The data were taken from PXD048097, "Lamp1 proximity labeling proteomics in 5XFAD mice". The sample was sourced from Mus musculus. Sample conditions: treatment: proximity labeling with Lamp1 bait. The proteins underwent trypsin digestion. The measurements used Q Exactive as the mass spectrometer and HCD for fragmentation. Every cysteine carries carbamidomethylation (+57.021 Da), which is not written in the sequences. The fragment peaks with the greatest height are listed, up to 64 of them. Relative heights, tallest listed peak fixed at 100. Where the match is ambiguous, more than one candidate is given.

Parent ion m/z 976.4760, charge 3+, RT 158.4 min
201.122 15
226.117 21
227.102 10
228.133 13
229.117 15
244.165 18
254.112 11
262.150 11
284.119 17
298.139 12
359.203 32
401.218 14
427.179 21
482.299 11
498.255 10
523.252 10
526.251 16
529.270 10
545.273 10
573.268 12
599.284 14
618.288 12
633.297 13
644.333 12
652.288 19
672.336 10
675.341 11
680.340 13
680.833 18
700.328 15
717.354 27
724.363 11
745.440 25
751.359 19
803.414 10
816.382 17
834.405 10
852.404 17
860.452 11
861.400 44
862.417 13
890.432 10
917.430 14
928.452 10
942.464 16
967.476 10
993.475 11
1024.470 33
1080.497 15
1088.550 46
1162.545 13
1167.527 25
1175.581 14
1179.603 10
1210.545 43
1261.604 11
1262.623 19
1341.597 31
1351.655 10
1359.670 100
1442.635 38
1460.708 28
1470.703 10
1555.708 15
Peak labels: 262.150 [y2+] | 745.440 [y6+] | 860.452 [y7+] | 1088.550 [y9+] | 1175.581 [y10+] | 1262.623 [y11+] | 1359.670 [y12+] | 680.340 [y12++] | 1460.708 [y13+] | 993.475 [y18++] | 618.288 [b6+] | 717.354 [b7+] | 942.464 [b9+] | 700.328 [b7-NH3+] | 298.139 [internal PAE] | 427.179 [internal PAEE] | 523.252 [internal PQPAE] | 526.251 [internal PAEEV] | 652.288 [internal PQPAEE]
Leading candidate: ALGDNFVPQPAEEVTPSSPMDAWILSR [0.90]
PTMs: none; Calculated mass: 2926.4171 Da; Precursor error: -3.7 ppm; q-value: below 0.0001; Protein's organism: Mus musculus; Precursor neutral mass: 2926.406 Da